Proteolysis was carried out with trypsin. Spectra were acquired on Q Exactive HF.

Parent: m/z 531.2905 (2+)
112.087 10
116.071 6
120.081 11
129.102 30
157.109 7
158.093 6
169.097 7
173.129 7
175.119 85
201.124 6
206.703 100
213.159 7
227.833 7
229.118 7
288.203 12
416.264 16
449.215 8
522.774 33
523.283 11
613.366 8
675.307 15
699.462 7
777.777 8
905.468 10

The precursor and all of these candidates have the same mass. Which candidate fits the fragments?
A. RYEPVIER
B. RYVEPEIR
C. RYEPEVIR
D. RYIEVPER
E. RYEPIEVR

The answer is C. Match counts for b and y ions: 4 for A, 3 for B, 6 for C, 2 for D and 4 for E.

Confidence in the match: confident, 99%
Assigned peaks: 112.087: immonium R-NH3, 157.109: y1-H2O, 158.093: y1-NH3, 175.119: y1, 201.124: internal EV-CO, 213.159: internal VI, 229.118: internal EV, 288.203: y2, 449.215: b3, 522.774: prec-NH3(2+), 613.366: y5, 675.307: b5, 905.468: y7